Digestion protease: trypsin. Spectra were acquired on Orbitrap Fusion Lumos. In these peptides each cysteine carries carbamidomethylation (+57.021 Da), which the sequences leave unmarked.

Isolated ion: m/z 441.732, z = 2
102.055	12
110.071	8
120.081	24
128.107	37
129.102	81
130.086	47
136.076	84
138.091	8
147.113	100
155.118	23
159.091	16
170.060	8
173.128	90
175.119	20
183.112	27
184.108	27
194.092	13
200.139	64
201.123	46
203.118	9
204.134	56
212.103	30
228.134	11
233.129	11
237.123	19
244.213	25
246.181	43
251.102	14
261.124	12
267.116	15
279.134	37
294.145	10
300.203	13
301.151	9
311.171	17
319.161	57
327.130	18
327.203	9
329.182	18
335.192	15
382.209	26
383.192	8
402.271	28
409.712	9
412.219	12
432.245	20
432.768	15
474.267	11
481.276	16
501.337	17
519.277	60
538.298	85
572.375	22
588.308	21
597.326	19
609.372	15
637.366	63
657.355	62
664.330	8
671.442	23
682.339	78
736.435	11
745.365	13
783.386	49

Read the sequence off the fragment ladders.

The precursor sits at m/z 441.732 with charge 2+, so the neutral mass is 881.449 Da.

y ladder from the C-terminus, baseline water + proton = 19.018:
y1 147.113: +128.095 = K
y2 204.134: +57.021 = G
y3 319.161: +115.027 = D
y4 432.245: +113.084 = L/I
y5 519.277: +87.032 = S
y6 682.339: +163.062 = Y
y7 783.386: +101.047 = T
From the last y ion to the intact peptide (MH+): 99.07 = V

For the matched peptide, VTYSIDGK, the calculated mass is 881.449 Da. The ladders do not distinguish L from I.

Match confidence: 0.99
Annotation: y1-H2O 129.102 | y1-NH3 130.086 | immonium Y 136.076 | y1 147.113 | a2 173.128 | b2-H2O 183.112 | b2 201.123 | y2 204.134 | y3-H2O 301.151 | y3 319.161 | y7-H2O^2+ 383.192 | y4 432.245 | y5 519.277 | y6-H2O 664.330 | y6 682.339 | y7 783.386